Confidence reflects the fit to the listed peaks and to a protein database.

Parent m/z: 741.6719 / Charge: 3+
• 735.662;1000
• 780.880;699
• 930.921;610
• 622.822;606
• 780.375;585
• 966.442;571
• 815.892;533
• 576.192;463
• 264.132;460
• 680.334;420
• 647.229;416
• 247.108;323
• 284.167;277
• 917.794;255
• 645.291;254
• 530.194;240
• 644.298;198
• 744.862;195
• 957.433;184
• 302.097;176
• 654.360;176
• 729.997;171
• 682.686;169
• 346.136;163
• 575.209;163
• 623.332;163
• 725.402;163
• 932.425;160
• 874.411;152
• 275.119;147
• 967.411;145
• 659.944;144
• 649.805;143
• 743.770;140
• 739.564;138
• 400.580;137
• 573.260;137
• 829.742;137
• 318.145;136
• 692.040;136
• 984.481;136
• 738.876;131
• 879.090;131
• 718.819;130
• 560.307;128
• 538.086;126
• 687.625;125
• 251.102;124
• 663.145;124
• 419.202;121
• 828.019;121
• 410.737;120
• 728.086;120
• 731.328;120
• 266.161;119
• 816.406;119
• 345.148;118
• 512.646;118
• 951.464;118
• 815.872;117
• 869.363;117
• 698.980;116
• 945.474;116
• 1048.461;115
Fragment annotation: precursor-H2O^3 735.662, y14^2 iso1 780.880, y17^2 930.921, y11^2 622.822, y14^2 780.375, y18^2 966.442, y15^2 815.892, b5-NH3 576.192, a2 264.132, y12^2 680.334, b6-NH3 647.229, y2 284.167, y13^2 744.862, y18-H2O^2 957.433, internal ADD 302.097, y6 654.360, b3-NH3 346.136, b5-H2O 575.209, y7 725.402, internal RDF 419.202, y2-H2O 266.161, b16-H2O^2 869.363, y19^3 698.980
Candidate: QYADDAAEDTRDFAGEAIHK
Confidence: almost certain, 99%
Formula: C94H139N27O36; Monoisotopic mass: 2221.9876 Da; Intensity explained: 58%; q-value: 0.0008; Species: Cicer arietinum; Cleavage: one end was not made by the enzyme; Order taken from the database: T10-F13, G15-I18, H19-K20

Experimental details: Acquisition was done on timsTOF Pro.